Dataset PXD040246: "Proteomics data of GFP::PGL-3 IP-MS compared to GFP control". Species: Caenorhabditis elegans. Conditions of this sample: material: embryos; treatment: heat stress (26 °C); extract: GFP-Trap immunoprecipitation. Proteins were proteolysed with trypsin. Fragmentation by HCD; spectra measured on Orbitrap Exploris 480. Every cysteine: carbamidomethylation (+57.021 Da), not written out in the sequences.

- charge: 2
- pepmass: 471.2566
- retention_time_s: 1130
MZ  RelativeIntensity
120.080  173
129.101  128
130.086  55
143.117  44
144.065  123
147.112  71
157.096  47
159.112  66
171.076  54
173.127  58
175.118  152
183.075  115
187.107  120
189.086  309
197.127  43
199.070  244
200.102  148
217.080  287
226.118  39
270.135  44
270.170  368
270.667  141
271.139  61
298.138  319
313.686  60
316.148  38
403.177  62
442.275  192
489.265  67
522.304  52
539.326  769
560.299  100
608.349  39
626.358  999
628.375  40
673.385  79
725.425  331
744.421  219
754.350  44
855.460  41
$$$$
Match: DTVSPPVAR - 0.99
Monoisotopic mass: 940.4978 Da | Precursor mass error: +0.9 ppm | Bond coverage: 5 of 8 | Source protein: Ack-related non-receptor tyrosine kinase (ark-1, G5EBZ8) | Position in protein: 578-586 | Organism: Caenorhabditis elegans | Residues whose order the peaks leave open: D1-T2, P6-A8
Peak assignments:
159.11	int. VS-CO
175.12	y1
187.11	int. VS
189.09	a2
197.13	int. PV
199.07	b2-H2O
217.08	b2
270.17	y5²⁺
298.14	b3-H2O
313.69	y6²⁺
316.15	b3
403.18	b4
442.28	y4
522.30	y5-NH3
539.33	y5
608.35	y6-H2O
626.36	y6
725.43	y7